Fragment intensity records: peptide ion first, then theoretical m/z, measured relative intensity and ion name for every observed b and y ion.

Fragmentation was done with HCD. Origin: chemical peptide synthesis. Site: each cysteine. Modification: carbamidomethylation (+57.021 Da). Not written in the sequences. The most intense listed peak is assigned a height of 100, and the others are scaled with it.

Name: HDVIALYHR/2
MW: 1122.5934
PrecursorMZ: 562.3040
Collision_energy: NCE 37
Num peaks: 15
175.12 57 y1
253.09 100 b2
312.18 8 y2
352.16 26 b3
465.25 7 b4
475.24 9 y3
475.25 9 b8++
536.28 4 b5
588.33 12 y4
649.37 3 b6
659.36 39 y5
772.45 42 y6
812.43 3 b7
871.51 54 y7
986.54 60 y8

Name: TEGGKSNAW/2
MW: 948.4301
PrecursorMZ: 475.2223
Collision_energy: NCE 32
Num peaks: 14
205.10 44 y1
231.10 57 b2
276.13 11 y2
288.12 3 b3
390.18 2 y3
473.24 3 b5
477.21 3 y4
560.27 3 b6
605.30 5 y5
662.33 11 y6
674.31 8 b7
719.35 100 y7
745.35 15 b8
848.39 9 y8

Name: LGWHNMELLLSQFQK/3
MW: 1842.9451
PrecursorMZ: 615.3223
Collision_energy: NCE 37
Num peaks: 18
147.11 14 y1
171.11 3 b2
275.17 18 y2
422.24 39 y3
434.69 11 b7++
491.23 11 b8++
494.25 12 b4
550.30 11 y4
604.32 2 b10++
608.29 17 b5
637.33 100 y5
739.33 21 b6
750.41 82 y6
863.50 27 y7
868.38 80 b7
976.58 7 y8
981.46 64 b8
1094.55 16 b9

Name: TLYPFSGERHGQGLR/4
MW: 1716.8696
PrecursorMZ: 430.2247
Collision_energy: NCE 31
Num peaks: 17
175.12 6 y1
215.14 17 b2
345.22 1 y3
366.19 2 y10+++
378.20 1 b3
412.24 6 y7++
415.21 3 y11+++
447.57 60 y12+++
476.76 1 y8++
501.92 8 y13+++
505.27 17 y9++
530.30 5 y5
548.78 90 y10++
622.32 100 y11++
622.32 100 b5
667.36 4 y6
670.84 56 y12++

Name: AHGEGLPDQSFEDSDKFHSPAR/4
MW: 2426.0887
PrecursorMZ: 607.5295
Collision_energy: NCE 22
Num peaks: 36
175.12 3 y1
209.10 21 b2
284.15 3 y5++
331.67 4 b7++
343.21 4 y3
389.18 25 b8++
395.17 2 b4
421.74 4 y7++
430.24 6 y4
452.19 5 b5
453.21 13 b9++
479.22 18 y12+++
496.73 20 b10++
508.24 14 y13+++
522.76 8 y9++
550.92 9 y14+++
565.27 100 b6
567.30 5 y5
570.26 3 b11++
580.28 23 y10++
621.61 85 y16+++
634.78 5 b12++
644.80 56 y11++
666.63 6 b18+++
678.32 5 y18+++
695.64 4 b19+++
714.37 3 y6
718.33 66 y12++
740.34 27 y20+++
761.85 67 y13++
777.35 15 b8
825.88 13 y14++
883.39 13 y15++
905.41 7 b9
931.92 21 y16++
992.44 8 b10

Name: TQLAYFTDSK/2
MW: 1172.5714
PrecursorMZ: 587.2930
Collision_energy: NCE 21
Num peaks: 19
147.11 1 y1
230.11 79 b2
234.14 5 y2
343.20 26 b3
349.17 2 y3
414.23 14 b4
450.22 4 y4
472.74 1 y8++
536.77 4 y9++
577.30 5 b5
597.29 14 y5
724.37 2 b6
760.35 27 y6
825.41 1 b7
831.39 48 y7
940.44 2 b8
944.47 100 y8
1027.47 1 b9
1072.53 1 y9

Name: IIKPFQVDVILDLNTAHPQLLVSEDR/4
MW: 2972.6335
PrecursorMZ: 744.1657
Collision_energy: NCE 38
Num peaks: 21
175.12 40 y1
227.18 20 b2
290.15 15 y2
364.23 4 b6++
506.22 11 y4
597.32 6 y10++
605.29 10 y5
683.36 7 y12++
718.37 12 y6
740.38 6 y13++
796.92 10 y14++
831.46 11 y7
854.44 16 y15++
910.98 10 y16++
941.55 20 b8
959.52 7 y8
1040.61 11 b9
1056.57 100 y9
1074.57 4 y19++
1193.63 17 y10
1264.66 6 y11

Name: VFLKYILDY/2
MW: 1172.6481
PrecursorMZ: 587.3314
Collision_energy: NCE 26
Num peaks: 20
182.08 86 y1
247.14 66 b2
297.11 100 y2
360.23 9 b3
382.74 1 b6++
410.19 13 y3
439.28 1 b7++
464.26 1 y7++
488.32 6 b4
496.79 18 b8++
523.28 3 y4
537.80 4 y8++
651.39 11 b5
686.34 5 y5
764.47 39 b6
814.43 22 y6
877.55 60 b7
927.52 91 y7
992.58 60 b8
1074.59 20 y8